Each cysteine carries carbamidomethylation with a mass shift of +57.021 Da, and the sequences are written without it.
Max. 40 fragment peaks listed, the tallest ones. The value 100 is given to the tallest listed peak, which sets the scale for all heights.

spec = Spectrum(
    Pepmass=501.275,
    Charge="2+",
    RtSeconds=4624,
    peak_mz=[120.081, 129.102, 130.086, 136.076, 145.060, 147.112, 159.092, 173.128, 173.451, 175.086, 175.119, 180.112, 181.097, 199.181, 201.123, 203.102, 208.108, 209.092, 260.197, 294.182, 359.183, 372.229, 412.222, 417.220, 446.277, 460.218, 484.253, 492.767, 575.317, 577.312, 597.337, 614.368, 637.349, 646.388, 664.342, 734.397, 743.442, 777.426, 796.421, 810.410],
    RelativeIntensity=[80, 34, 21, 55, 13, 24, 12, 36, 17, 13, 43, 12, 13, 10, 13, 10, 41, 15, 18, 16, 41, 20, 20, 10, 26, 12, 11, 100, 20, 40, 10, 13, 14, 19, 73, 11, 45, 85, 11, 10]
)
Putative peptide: SGNPSIWLK 0.99
Matched intensity: 34% | Bonds covered: 6 of 8 | Protein: Transmembrane protein 214 (TMEM214, Q6NUQ4) | Position in protein: 135-143 | Taxon: Homo sapiens | Precursor neutral mass: 1000.535 Da | Order not fixed by the main ion series: S1-G2, S5-I6
Annotation: {"y(1)": 147.112, "y(2)": 260.197, "y(3)": 446.277, "y(5)": 646.388, "y(6)": 743.442, "y(6)²⁺": 372.229, "b(2)": 145.060, "y(1)-H2O": 129.102, "y(1)-NH3": 130.086, "prec-NH3²⁺": 492.767, "internal NPSI": 412.222, "internal PSIW": 484.253, "internal PSIWL": 597.337, "imm. W": 159.092}

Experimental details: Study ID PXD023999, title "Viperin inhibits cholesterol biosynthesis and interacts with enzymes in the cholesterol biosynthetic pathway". In terms of species, the sample is from Homo sapiens. Conditions of this sample: strain: HEK293T; material: cells; genotype: 3x-FLAG-viperin overexpression; treatment: anti-FLAG pull-down; extract: anti-FLAG immunoprecipitation. The proteins underwent trypsin digestion. Acquisition: HCD on Orbitrap Fusion.